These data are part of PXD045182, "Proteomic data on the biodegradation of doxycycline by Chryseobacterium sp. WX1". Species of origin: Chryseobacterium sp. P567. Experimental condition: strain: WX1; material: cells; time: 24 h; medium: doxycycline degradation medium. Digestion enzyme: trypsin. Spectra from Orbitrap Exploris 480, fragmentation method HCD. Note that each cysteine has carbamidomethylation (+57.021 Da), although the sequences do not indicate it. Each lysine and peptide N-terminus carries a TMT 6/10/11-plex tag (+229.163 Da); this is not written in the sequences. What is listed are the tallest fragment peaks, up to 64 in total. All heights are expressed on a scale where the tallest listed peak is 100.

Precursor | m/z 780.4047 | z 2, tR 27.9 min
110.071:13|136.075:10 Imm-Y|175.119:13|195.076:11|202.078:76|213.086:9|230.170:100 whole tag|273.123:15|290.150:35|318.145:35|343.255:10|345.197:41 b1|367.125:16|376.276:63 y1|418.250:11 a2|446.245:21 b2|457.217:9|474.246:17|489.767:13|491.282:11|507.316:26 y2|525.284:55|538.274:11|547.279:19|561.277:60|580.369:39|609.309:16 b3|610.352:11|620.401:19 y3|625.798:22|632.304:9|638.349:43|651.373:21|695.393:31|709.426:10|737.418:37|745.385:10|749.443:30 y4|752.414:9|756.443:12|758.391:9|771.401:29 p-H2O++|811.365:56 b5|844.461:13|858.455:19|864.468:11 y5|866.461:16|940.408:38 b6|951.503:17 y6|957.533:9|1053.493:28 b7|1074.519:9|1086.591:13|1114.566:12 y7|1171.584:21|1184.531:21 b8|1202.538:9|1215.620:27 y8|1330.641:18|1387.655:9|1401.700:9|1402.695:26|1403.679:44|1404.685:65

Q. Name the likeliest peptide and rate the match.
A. DTYSDELMK, 0.99

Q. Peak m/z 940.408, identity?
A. The peak at m/z 940.408 comes from b6, that is, the first 6 residues (DTYSDE), charge 1+.

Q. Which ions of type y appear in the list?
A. y1, y2, y3, y4, y5, y6, y7 and y8.

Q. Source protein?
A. Non-homologous end joining protein Ku (ku, A0A0N0ZTY4, Chryseobacterium indologenes), residues 209 to 217.